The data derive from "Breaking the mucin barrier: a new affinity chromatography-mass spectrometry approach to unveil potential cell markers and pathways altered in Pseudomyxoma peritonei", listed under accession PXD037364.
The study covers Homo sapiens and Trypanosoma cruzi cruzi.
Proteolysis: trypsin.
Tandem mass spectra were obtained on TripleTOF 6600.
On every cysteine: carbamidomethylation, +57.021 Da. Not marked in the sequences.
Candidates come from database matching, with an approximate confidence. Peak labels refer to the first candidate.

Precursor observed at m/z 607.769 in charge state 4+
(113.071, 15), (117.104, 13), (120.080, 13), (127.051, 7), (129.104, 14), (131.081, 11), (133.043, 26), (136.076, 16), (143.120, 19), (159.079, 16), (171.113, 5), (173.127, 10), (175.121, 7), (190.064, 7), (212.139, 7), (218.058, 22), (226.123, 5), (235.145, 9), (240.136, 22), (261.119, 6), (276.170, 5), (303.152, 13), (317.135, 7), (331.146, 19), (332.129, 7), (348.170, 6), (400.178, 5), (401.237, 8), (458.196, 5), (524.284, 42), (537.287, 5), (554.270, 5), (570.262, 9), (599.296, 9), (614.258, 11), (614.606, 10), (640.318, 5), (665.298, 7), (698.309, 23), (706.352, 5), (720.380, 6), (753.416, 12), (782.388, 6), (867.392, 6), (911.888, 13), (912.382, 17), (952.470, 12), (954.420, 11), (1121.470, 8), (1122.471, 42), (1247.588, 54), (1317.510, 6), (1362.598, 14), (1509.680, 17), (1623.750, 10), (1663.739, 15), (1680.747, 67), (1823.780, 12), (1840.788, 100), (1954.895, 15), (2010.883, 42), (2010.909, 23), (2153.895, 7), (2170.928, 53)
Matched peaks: 175.121 is y1; 276.170 is y2; 524.284 is y4; 867.392 is y7; 954.420 is y8; 1247.588 is y10; 1362.598 is y11; 1509.680 is y12; 1623.750 is y13; 1680.747 is y14; 1840.788 is y15; 614.258 is y15^3; 2010.883 is y17; 2170.928 is y18; 159.079 is b2; 1663.739 is y14-NH3; 1823.780 is y15-NH3; 911.888 is y15-H2O^2; 912.382 is y15-NH3^2; 2153.895 is y18-NH3; 240.136 is b3-H2O; 570.262 is b6-H2O; 131.081 is a2; 143.120 is GL-CO internal; 171.113 is GL internal; 190.064 is CG-CO internal; 218.058 is CG internal; 331.146 is CGL internal; 120.080 is imm F; 133.043 is imm C(cam)
ID: GTVCGLCGNFDHRSNNDFTTR
Assignment confidence: 99%
PTMs: only the fixed ones; Calculated mass: 2427.0444 Da; Bond coverage: 14 of 20; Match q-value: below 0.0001; Measured neutral mass: 2427.047 Da; Stretches of unproven order: G1-T2, G5-L6, H12-R13, N15-D17, F18-T19